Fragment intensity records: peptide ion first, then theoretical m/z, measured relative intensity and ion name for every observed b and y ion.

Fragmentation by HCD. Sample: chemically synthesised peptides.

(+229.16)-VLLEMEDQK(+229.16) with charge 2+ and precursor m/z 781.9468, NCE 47
[329.239, 9999] <b1>
[376.276, 1800] <y1>
[442.323, 6401] <b2>
[504.334, 2199] <y2>
[555.407, 2199] <b3>
[619.361, 600] <y3>
[684.449, 1999] <b4>
[748.404, 300] <y4>
[815.490, 300] <b5>
[879.444, 200] <y5>
[944.532, 200] <b6>
[1008.487, 100] <y6>
[1059.559, 200] <b7>

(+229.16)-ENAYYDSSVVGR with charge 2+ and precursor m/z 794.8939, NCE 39
[175.119, 3000] <y1>
[232.140, 1000] <y2>
[359.213, 3100] <b1>
[430.277, 500] <y4>
[473.256, 3100] <b2>
[517.309, 800] <y5>
[544.293, 3000] <b3>
[604.341, 9999] <y6>
[707.356, 5097] <b4>
[719.368, 1000] <y7>
[870.419, 1300] <b5>
[882.432, 1100] <y8>
[985.446, 3601] <b6>
[1045.495, 1300] <y9>
[1072.479, 700] <b7>
[1116.532, 900] <y10>
[1159.510, 1800] <b8>
[1230.575, 2300] <y11>
[1258.579, 600] <b9>

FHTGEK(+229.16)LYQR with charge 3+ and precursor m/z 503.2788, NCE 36
[175.119, 2400] <y1>
[285.135, 5600] <b2>
[303.178, 200] <y2>
[386.182, 300] <b3>
[466.241, 300] <y3>
[468.795, 800] <y5++>
[533.316, 300] <y6++>
[561.827, 3999] <y7++>
[579.325, 300] <y4>
[612.351, 9999] <y8++>
[680.880, 400] <y9++>

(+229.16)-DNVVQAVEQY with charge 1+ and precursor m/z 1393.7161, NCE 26
[310.140, 200] <y2>
[345.197, 600] <b1>
[459.240, 600] <b2>
[558.308, 2400] <b3>
[657.377, 5097] <b4>
[737.346, 300] <y6>
[785.435, 5898] <b5>
[856.473, 7797] <b6>
[955.541, 9999] <b7>
[1049.526, 300] <y9>
[1084.584, 7597] <b8>
[1212.642, 6899] <b9>

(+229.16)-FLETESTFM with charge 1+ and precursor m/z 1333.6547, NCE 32
[297.127, 200] <y2>
[377.239, 6098] <b1>
[490.323, 4599] <b2>
[619.365, 9999] <b3>
[720.413, 5297] <b4>
[849.456, 9599] <b5>
[936.488, 6699] <b6>
[1037.535, 4699] <b7>
[1184.604, 2300] <b8>

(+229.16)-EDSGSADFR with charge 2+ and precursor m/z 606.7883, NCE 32
[175.119, 700] <y1>
[322.187, 9999] <y2>
[359.213, 300] <b1>
[474.240, 1200] <b2>
[561.272, 200] <b3>
[618.293, 300] <b4>
[705.325, 500] <b5>
[739.337, 800] <y7>
[776.362, 400] <b6>
[854.364, 300] <y8>
[891.389, 8100] <b7>
[1038.458, 300] <b8>

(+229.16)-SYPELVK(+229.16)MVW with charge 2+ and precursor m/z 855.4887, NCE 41
[317.202, 9999] <b1>
[480.266, 6699] <b2>
[638.389, 5497] <b7++>
[703.910, 2400] <b8++>
[706.361, 7201] <b4>
[792.464, 3798] <y4>
[819.445, 6401] <b5>
[891.532, 1600] <y5>
[918.513, 3999] <b6>
[1004.616, 900] <y6>
[1230.712, 2600] <y8>

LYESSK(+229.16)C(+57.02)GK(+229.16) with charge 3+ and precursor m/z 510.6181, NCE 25
[277.155, 2500] <b2>
[376.276, 1250] <y1>
[406.197, 833] <b3>
[433.297, 1250] <y2>
[475.797, 1250] <y4++>
[493.229, 1666] <b4>
[519.312, 2500] <y5++>
[562.829, 6664] <y6++>
[593.328, 2500] <y3>
[627.350, 9999] <y7++>
[708.881, 2084] <y8++>

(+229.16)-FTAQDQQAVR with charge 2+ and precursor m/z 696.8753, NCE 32
[175.119, 4299] <y1>
[274.187, 400] <y2>
[345.224, 500] <y3>
[377.239, 3200] <b1>
[473.283, 500] <y4>
[478.286, 1600] <b2>
[549.323, 1700] <b3>
[601.342, 9999] <y5>
[677.382, 2300] <b4>
[716.369, 800] <y6>
[792.409, 8700] <b5>
[844.427, 1000] <y7>
[915.464, 1899] <y8>
[920.468, 1400] <b6>
[1016.512, 4399] <y9>
[1048.526, 1200] <b7>
[1119.563, 2099] <b8>
[1218.632, 1999] <b9>

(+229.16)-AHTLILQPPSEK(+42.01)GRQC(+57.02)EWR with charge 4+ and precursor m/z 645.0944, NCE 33
[175.119, 600] <y1>
[219.637, 100] <b2++>
[270.161, 1800] <b3++>
[301.207, 200] <b1>
[326.703, 4299] <b4++>
[361.198, 1000] <y2>
[383.245, 4499] <b5++>
[438.266, 800] <b2>
[439.787, 1200] <b6++>
[492.233, 700] <y11+++>
[503.816, 800] <b7++>
[524.584, 2300] <y12+++>
[539.314, 1100] <b3>
[581.283, 400] <y8++>
[652.398, 2800] <b4>
[689.320, 500] <y10++>
[737.846, 2900] <y11++>
[765.482, 1600] <b5>
[786.373, 9999] <y12++>
[850.402, 1200] <y13++>
[878.566, 900] <b6>
[906.944, 1000] <y14++>
[963.486, 400] <y15++>
[1006.625, 300] <b7>